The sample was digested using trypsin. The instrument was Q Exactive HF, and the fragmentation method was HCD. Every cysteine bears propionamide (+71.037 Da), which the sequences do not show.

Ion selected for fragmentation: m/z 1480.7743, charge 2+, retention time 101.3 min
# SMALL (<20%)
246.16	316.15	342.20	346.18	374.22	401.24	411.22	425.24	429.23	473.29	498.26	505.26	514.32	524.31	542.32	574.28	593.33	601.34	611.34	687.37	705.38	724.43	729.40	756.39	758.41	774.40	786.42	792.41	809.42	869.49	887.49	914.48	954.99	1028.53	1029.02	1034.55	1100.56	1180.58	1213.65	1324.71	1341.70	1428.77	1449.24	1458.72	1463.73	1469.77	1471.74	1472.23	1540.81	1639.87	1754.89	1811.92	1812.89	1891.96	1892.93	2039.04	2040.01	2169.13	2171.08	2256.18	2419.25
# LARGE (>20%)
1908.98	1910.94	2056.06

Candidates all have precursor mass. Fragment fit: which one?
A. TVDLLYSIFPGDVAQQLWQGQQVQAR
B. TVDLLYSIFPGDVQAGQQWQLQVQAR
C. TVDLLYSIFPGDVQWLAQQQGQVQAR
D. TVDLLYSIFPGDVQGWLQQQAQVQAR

It is A, TVDLLYSIFPGDVAQQLWQGQQVQAR.

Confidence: 0.99
Peak labels:
* 246.16 = y2
* 316.15 = b3
* 342.20 = internal DLL
* 374.22 = y3
* 401.24 = a4
* 411.22 = b4-H2O
* 429.23 = b4
* 473.29 = y4
* 505.26 = internal DLLY
* 514.32 = a5
* 524.31 = b5-H2O
* 542.32 = b5
* 601.34 = y5
* 687.37 = b6-H2O
* 705.38 = b6
* 729.40 = y6
* 774.40 = b7-H2O
* 786.42 = y7
* 792.41 = b7
* 887.49 = b8-H2O
* 914.48 = y8
* 954.99 = y17++
* 1028.53 = y18++
* 1034.55 = b9-H2O
* 1100.56 = y9
* 1213.65 = y10
* 1341.70 = y11
* 1469.77 = y12
* 1471.74 = precursor-H2O++
* 1540.81 = y13
* 1639.87 = y14
* 1754.89 = y15
* 1811.92 = y16
* 1891.96 = y17-NH3
* 1908.98 = y17
* 2039.04 = y18-NH3
* 2056.06 = y18
* 2169.13 = y19
* 2256.18 = y20
* 2419.25 = y21